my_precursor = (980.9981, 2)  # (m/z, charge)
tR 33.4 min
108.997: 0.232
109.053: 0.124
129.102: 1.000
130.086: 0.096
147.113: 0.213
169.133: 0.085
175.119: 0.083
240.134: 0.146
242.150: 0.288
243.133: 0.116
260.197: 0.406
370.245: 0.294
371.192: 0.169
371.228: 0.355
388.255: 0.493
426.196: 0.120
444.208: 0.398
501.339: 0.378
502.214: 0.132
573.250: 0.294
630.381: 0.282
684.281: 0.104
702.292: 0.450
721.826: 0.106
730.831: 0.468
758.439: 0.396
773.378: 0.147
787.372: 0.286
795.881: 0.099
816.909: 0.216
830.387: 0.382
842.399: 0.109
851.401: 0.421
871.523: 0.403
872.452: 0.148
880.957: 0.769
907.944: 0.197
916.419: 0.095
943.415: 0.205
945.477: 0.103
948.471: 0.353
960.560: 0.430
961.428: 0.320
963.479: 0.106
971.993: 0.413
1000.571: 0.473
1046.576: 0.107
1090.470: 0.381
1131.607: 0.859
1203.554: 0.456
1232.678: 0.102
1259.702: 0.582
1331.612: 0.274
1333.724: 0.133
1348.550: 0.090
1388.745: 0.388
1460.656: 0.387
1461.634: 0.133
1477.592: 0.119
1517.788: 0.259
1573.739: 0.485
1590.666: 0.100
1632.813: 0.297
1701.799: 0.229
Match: AQ(+0.98)KDEEKMEIQEIQLK
Probability: 0.99
Elemental formula: C83H141N21O31S
Error: -0.3 ppm
Intensity explained: 85%
Precursor neutral mass: 1959.982 Da
Peak assignments: 129.102 y1-H2O; 130.086 y1-NH3; 147.113 y1; 242.150 internal IQ; 243.133 internal EI; 260.197 y2; 370.245 y3-H2O; 371.192 internal EIQ; 371.228 y3-NH3; 388.255 y3; 426.196 b4-H2O; 444.208 b4; 501.339 y4; 502.214 internal Q(+0.98)KDE; 573.250 b5; 630.381 y5; 684.281 b6-H2O; 702.292 b6; 721.826 b12-H2O 2+; 730.831 b12 2+; 758.439 y6; 787.372 b13 2+; 816.909 y13 2+; 830.387 b7; 842.399 b14-H2O 2+; 851.401 b14 2+; 871.523 y7; 872.452 y14-NH3 2+; 880.957 y14 2+; 907.944 b15 2+; 943.415 b8-H2O; 945.477 y15 2+; 961.428 b8; 971.993 parent-H2O 2+; 1000.571 y8; 1090.470 b9; 1131.607 y9; 1203.554 b10; 1259.702 y10; 1331.612 b11; 1388.745 y11; 1460.656 b12; 1517.788 y12; 1573.739 b13; 1632.813 y13; 1701.799 b14

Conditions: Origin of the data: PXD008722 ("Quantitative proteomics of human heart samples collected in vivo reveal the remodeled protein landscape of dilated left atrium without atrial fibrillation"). The biological material was derived from Homo sapiens. Experimental condition: material: right atrium biopsy; clinical group: mitral valve regurgitation; fraction: 4. Protease: trypsin. Instrument used: Q Exactive. Fragmentation used: HCD.